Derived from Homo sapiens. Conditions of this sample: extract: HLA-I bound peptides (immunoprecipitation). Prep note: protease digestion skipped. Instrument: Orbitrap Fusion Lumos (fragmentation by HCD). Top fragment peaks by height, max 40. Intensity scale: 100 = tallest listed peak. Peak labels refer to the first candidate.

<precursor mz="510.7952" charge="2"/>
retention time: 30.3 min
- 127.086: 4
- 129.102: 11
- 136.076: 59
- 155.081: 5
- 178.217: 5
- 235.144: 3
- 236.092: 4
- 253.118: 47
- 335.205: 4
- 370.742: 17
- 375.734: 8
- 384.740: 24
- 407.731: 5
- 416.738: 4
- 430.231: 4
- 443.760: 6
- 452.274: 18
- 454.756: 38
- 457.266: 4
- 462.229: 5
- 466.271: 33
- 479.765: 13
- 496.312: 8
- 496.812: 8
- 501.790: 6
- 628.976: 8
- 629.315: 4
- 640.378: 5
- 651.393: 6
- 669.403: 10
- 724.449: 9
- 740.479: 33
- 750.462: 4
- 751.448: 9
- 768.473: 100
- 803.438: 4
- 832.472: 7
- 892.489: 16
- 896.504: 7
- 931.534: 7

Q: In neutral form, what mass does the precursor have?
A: The calculation (m/z − 1.00728) × 2 returns 1019.576 Da.

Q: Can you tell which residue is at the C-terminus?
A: Alanine, symbol A.

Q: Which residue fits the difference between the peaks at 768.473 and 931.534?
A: The two peaks differ by 163.061; this matches tyrosine (Y), residue mass 163.063.

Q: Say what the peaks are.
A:
  768.473 b7
  136.076 immonium Y
  253.118 y2
  466.271 b8 2+
  740.479 a7
  384.740 b7 2+
  892.489 y8
  669.403 b6
  751.448 b7-NH3
  375.734 b7-H2O 2+
  931.534 b8
  651.393 b6-H2O
  501.790 p-H2O 2+
  640.378 PRVSTV internal
  457.266 b8-H2O 2+
  750.462 b7-H2O
  335.205 b6 2+

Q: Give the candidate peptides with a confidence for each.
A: KPRVSTVYA [confident, 98%]